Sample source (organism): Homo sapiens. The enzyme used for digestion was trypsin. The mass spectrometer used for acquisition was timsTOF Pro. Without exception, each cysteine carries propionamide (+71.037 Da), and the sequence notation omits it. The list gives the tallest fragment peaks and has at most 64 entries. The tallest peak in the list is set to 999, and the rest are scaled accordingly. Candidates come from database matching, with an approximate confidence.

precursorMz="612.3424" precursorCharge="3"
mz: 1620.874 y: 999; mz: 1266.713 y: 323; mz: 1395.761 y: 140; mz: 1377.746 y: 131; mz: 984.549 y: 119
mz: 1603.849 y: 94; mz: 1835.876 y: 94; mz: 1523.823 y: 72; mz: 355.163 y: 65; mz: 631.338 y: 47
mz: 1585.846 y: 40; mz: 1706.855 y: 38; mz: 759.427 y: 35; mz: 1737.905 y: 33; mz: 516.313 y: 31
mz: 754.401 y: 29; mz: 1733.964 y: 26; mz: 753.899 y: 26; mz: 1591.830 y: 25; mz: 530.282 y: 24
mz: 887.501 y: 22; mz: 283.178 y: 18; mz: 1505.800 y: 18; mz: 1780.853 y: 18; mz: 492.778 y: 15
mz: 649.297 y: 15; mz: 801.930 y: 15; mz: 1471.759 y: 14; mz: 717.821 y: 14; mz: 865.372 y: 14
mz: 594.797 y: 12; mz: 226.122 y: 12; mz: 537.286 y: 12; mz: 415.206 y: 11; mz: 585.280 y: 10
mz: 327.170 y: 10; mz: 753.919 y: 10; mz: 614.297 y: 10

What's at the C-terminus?
Arginine (R).

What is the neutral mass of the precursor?
The value is 1834.005 Da, the product of (m/z − 1.00728) and 3.

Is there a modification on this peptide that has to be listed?
Modifications to report: none.

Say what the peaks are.
516.313 = y4; 631.338 = y5; 759.427 = y6; 887.501 = y7; 984.549 = y8; 492.778 = y8^2+; 1266.713 = y11; 1395.761 = y12; 1523.823 = y13; 1620.874 = y14; 1733.964 = y15; 1377.746 = y12-H2O; 1505.800 = y13-H2O; 753.899 = y13-NH3^2+; 1603.849 = y14-NH3; 801.930 = y14-H2O^2+; 530.282 = b10-NH3^2+; 283.178 = PGK internal; 355.163 = PQE internal; 754.401 = y13-NH3^2+ isotope

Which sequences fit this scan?
TLPQEPGKPQKDEVLR
Reliability: high
Runners-up: none found

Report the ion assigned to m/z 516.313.
The peak at m/z 516.313 comes from y4, that is, the last 4 residues (EVLR), charge 1+.

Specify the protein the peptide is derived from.
Microtubule-associated protein 1A (MAP1A, P78559), residues 1124 to 1139.

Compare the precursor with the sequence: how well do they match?
m/z calculated: 612.3389. Resulting error: +5.7 ppm.